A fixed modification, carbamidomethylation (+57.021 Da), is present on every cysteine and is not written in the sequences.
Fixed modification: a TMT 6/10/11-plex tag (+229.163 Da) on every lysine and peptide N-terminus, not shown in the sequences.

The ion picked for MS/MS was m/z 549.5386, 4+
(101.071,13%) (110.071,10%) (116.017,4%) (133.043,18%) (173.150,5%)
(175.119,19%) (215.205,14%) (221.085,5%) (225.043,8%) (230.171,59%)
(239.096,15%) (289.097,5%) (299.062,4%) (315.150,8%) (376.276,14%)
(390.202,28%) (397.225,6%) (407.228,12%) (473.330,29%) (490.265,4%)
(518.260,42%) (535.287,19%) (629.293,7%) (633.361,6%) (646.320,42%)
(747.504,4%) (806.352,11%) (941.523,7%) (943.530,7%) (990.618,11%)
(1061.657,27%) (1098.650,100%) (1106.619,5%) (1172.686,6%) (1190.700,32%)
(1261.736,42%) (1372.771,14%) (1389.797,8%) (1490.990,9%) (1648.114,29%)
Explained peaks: 376.276 is y1, 473.330 is y2, 633.361 is y3, 990.618 is y4, 1061.657 is y5, 1190.700 is y6, 1261.736 is y7, 1389.797 is y8, 390.202 is b1, 518.260 is b2, 646.320 is b3, 806.352 is b4, 1172.686 is y6-H2O, 1372.771 is y8-NH3, 629.293 is b3-NH3, 490.265 is a2, 289.097 is internal-QC, 101.071 is immonium Q, 133.043 is immonium C(cam), 230.171 is tag ion
Top candidate: CQQCQAEAKCPK
How sure: very high, 99%
Modified residues: only the fixed ones
Chemical formula: C82[13C]12H158N23[15N]3O27S3
Precursor error: -0.6 ppm
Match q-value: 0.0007
Organism: Homo sapiens
Order taken from the database: none

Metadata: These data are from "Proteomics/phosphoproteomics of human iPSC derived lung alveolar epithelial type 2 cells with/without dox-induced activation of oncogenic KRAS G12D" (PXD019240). organism=Homo sapiens. The protease here was trypsin. Acquired on Q Exactive HF-X. Fragment m/z values are singly charged equivalents where a charge could be assigned, and as recorded otherwise.